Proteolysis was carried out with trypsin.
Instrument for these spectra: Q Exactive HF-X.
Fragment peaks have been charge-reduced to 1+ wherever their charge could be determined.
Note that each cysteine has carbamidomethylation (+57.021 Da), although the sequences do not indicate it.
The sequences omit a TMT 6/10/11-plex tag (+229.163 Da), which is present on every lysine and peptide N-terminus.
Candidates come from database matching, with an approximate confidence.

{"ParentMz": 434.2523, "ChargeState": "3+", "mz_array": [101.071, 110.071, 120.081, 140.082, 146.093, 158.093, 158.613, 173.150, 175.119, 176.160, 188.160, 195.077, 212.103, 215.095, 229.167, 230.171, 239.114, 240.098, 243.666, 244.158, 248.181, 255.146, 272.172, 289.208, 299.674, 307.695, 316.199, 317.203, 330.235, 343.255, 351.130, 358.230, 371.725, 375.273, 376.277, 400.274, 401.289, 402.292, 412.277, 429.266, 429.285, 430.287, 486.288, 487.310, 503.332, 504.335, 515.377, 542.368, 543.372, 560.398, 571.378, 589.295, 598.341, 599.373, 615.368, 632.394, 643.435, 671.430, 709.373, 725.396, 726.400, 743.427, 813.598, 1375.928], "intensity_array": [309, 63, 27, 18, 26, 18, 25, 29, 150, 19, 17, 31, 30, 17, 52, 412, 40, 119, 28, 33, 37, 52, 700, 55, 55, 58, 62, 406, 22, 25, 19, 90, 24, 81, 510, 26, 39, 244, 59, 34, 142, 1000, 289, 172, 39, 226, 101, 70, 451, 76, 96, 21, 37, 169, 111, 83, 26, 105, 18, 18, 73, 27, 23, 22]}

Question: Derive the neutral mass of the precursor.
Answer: Taking the proton mass 1.00728 off the m/z and then multiplying by 3 gives 1299.735 Da.

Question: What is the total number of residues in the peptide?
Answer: Residue count: 10.

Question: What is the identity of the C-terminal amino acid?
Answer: R = arginine.

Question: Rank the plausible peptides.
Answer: QAGLLTTDPR
ID confidence: 0.99

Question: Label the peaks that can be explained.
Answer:
immonium Q: 101.07
y1-NH3: 158.09
y1: 175.12
intact tag: 230.17
y2-NH3: 255.15
y2: 272.17
a1: 330.24
b1: 358.23
b2: 429.27
b3: 486.29
a4: 571.38
y5: 589.30
b4: 599.37

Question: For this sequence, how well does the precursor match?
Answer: theoretical_mz=434.2523; error=+0.1 ppm.

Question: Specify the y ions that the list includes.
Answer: y1, y2 and y5.